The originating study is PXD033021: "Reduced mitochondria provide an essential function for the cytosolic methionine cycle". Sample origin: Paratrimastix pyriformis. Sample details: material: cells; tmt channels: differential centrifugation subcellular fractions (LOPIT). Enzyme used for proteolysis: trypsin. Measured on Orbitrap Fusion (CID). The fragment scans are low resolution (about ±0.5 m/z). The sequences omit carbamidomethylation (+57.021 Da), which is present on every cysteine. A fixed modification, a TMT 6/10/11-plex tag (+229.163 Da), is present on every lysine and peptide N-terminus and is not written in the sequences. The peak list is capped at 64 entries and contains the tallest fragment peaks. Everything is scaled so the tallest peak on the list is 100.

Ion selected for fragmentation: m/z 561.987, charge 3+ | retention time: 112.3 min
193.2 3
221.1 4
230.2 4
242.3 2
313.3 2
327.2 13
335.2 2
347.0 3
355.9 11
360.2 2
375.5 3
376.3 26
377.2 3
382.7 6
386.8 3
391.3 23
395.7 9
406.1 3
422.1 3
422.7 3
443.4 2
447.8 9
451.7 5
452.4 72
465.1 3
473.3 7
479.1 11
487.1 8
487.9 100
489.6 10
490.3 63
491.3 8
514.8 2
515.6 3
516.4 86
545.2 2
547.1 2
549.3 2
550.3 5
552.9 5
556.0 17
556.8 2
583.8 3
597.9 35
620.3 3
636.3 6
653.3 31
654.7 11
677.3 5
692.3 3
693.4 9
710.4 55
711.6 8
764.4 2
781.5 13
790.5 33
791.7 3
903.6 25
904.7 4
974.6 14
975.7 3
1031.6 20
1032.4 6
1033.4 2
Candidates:
- QFDGLLAGYNK: confident
Monoisotopic mass: 1682.9398 Da; Backbone bonds with an ion: 8 of 10; Protein's organism: Paratrimastix pyriformis; Termini: one end was not made by the enzyme
What each peak is: 487.9 -> b7^2; 516.4 -> b8^2; 452.4 -> b6^2; 490.3 -> y2; 710.4 -> y4; 597.9 -> b9^2; 790.5 -> b5; 653.3 -> y3; 376.3 -> y1; 903.6 -> b6; 391.3 -> y5^2; 1031.6 -> b8; 556.0 -> p-18^3; 974.6 -> b7; 781.5 -> y5; 327.2 -> y3^2; 479.1 -> b7-18^2; 355.9 -> y4^2; 693.4 -> y4-17; 447.8 -> y6^2; 395.7 -> b5^2; 711.6 -> y4+i; 491.3 -> y2+i; 1032.4 -> b8+i; 677.3 -> b4; 904.7 -> b6+i; 386.8 -> b5-18^2; 377.2 -> y1+i; 975.7 -> b7+i; 791.7 -> b5+i; 620.3 -> b3; 764.4 -> y5-17